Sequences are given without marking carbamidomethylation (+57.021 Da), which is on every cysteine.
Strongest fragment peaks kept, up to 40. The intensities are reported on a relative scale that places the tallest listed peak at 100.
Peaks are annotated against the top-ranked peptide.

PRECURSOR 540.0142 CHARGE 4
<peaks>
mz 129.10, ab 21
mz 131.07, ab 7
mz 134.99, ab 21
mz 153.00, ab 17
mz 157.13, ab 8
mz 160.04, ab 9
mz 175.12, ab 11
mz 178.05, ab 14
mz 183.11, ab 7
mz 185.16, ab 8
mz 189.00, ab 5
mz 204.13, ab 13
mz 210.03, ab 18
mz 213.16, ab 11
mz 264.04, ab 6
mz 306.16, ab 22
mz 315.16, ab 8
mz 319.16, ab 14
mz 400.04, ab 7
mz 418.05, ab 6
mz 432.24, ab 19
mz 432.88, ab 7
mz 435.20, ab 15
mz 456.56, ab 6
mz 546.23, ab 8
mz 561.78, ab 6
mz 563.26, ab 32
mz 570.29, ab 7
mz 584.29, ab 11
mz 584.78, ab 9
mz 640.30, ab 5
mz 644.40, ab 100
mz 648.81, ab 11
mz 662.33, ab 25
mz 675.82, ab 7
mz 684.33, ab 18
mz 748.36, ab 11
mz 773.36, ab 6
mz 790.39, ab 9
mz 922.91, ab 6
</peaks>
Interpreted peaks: y1 +R (175.12) | y2 +M (306.16) | y3 +E (435.20) | y4 +Q (563.26) | y5 +V (662.33) | y6 +Q (790.39) | y15²⁺ (922.91) | b8³⁺ (315.16) | b10²⁺ +SH (584.29) | b11²⁺ +E (648.81) | b11³⁺ (432.88) | b12²⁺ +A (684.33) | b12³⁺ (456.56) | b13²⁺ +Q (748.36) | y4-NH3 (546.23) | y6-NH3 (773.36) | b2-NH3 (183.11) | b11-NH3²⁺ (640.30) | b12-NH3²⁺ (675.82)
Leading candidate: KALDEETRSHEAQVQEMR
Confidence: 0.99
PTMs: none
Theoretical neutral mass: 2156.0280 Da
Mass error: -0.2 ppm
Share of listed intensity explained: 41%
Cleavages seen: 10 of 17
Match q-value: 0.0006
From protein: Myosin-11 (Myh11, O08638)

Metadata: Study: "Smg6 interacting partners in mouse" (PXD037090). The biological source of the sample is Mus musculus. Experimental condition: material: testis lysate; treatment: immunoprecipitation with anti-SMG7. enzyme=trypsin. Instrument: LTQ Orbitrap Elite; fragmentation: HCD.